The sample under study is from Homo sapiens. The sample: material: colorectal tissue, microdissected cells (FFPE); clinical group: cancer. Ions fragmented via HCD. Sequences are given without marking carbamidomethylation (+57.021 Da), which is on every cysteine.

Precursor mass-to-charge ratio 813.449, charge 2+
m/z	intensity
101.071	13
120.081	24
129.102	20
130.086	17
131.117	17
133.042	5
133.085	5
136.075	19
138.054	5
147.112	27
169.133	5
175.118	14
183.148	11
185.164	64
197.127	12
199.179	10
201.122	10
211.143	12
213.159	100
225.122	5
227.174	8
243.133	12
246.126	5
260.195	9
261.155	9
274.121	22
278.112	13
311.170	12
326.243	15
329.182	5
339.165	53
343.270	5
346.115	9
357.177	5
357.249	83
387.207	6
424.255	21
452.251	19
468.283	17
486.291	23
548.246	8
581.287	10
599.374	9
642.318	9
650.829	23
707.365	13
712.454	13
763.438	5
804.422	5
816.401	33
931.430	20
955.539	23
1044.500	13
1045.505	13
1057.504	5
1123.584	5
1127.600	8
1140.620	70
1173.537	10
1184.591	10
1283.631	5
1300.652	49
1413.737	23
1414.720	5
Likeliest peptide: VLLCGQNELLEPLK (confident, 99%)
Elemental formula: C72H124N18O22S; Source protein: E3 ubiquitin-protein ligase RNF213 (RNF213, Q63HN8); Taxon: Homo sapiens; Neutral mass: 1624.883 Da; Order not shown by the fragments: V1-L2, C4-Q6, N7-E8
Peak assignments:
mz,ion
101.071,immonium Q
129.102,y1-H2O+
130.086,y1-NH3+
133.042,immonium C(cam)
147.112,y1+
183.148,int PL-CO
185.164,a2+
199.179,int LL-CO
211.143,int PL
213.159,b2+
225.122,int EL-H2O
227.174,int LL
243.133,int EL
246.126,int LC-CO
260.195,y2+
274.121,int LC
326.243,b3+
339.165,int NEL-H2O
346.115,int CGQ
357.177,int NEL
357.249,y3+
387.207,int LLC
468.283,y4-H2O+
486.291,y4+
599.374,y5+
642.318,y11-NH3++
650.829,y11++
707.365,y12++
712.454,y6+
955.539,y8+
1123.584,b10-NH3+
1283.631,y11-NH3+
1300.652,y11+
1413.737,y12+